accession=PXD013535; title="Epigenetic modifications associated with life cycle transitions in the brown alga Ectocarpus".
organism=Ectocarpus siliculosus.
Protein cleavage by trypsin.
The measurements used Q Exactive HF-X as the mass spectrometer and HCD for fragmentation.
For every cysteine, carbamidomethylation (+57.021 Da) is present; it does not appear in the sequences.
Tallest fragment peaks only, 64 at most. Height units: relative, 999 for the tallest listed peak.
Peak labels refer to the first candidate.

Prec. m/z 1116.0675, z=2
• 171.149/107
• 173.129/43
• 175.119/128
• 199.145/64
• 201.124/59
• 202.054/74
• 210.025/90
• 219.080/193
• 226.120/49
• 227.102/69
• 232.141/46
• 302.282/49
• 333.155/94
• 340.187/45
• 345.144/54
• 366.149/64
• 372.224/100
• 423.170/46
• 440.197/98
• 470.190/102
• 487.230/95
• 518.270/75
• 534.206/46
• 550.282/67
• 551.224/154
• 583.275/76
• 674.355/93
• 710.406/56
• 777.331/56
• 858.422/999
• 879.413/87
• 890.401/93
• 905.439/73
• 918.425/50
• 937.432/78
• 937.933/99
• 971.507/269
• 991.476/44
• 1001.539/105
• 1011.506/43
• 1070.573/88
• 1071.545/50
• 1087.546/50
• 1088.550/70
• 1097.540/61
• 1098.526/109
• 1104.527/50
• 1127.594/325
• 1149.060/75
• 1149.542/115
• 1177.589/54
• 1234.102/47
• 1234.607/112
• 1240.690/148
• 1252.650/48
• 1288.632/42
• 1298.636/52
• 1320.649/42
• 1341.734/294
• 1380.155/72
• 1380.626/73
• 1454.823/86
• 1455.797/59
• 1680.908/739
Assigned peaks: {"175.119": "y1", "219.080": "b2", "226.120": "internal QP", "227.102": "internal PE", "333.155": "internal FGQ", "340.187": "internal PEI", "366.149": "b3", "423.170": "b4", "487.230": "b5-CH4SO", "518.270": "y5", "534.206": "b5-NH3", "551.224": "b5", "777.331": "b7", "858.422": "y8", "890.401": "b8", "971.507": "y9", "1070.573": "y10", "1071.545": "y20-H2O++", "1104.527": "b10", "1127.594": "y11", "1240.690": "y12", "1341.734": "y13", "1454.823": "y14", "1680.908": "y16"}
Best hit: AM[Oxidation]FGQPEITLGVIPGWGGTQR [near certain]
PTMs: oxidation on M2 | Elemental formula: C100H155N27O29S | Theoretical neutral mass: 2230.1205 Da | Matched intensity: 60% | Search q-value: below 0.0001 | Protein match: Probable enoyl-CoA hydratase, mitochondrial (Esi_0030_0175, D8LKM6) | Taxon: Ectocarpus siliculosus | Precursor neutral mass: 2230.120 Da | Stretches of unproven order: A1-M2, P6-E7, P14-W16, G17-Q20